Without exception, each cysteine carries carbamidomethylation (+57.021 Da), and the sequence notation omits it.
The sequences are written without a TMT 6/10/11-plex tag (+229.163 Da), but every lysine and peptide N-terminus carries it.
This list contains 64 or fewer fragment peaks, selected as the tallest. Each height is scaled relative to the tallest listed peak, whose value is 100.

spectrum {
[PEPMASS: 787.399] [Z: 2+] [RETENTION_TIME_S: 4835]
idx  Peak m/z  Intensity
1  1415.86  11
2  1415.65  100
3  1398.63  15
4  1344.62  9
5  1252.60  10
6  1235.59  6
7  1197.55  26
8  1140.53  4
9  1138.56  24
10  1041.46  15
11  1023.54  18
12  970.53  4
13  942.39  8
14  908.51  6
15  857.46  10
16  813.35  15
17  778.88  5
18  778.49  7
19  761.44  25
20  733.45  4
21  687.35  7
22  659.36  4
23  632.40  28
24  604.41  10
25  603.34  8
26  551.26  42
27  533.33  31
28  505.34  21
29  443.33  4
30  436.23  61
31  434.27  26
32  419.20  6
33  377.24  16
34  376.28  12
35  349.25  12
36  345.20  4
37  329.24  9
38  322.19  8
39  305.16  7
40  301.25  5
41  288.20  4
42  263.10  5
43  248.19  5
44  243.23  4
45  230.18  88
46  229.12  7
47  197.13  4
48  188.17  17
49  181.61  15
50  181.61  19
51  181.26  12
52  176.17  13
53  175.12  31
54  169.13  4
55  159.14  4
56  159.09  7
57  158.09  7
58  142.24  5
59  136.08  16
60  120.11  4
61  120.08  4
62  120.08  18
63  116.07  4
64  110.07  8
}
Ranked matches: {"FGVVEFDDNFR": "almost certain"}
Modified residues: only the fixed ones
Formula: C70[13C]4H105N16[15N]O21
Calculated monoisotopic mass: 1572.7775 Da
Cleavages seen: 10 of 10
From protein: Glucose-1-phosphate thymidylyltransferase 2 (rffH, P61887)
Organism: Escherichia coli
Peak labels: imm. F = 120.08, y(1)-NH3+ = 158.09, y(1)+ = 175.12, internal VE = 229.12, internal FD = 263.10, y(2)-NH3+ = 305.16, y(2)+ = 322.19, a(1)+ = 349.25, b(1)+ = 377.24, y(3)-NH3+ = 419.20, b(2)+ = 434.27, y(3)+ = 436.23, a(3)+ = 505.34, b(3)+ = 533.33, y(4)+ = 551.26, b(4)+ = 632.40, a(5)+ = 733.45, b(5)+ = 761.44, precursor-NH3++ = 778.88, y(6)+ = 813.35, b(6)+ = 908.51, y(7)+ = 942.39, b(7)+ = 1023.54, y(8)+ = 1041.46, b(8)+ = 1138.56, y(9)+ = 1140.53, y(10)+ = 1197.55, b(9)-NH3+ = 1235.59, b(9)+ = 1252.60

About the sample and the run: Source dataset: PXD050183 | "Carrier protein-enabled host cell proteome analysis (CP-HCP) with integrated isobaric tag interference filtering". organism=Escherichia coli. Recorded for this sample: strain: DH5-alpha; material: cell lysate digest; medium: LB broth. The proteins were cleaved with trypsin. The instrument in this experiment was Orbitrap Fusion; ions were fragmented by HCD.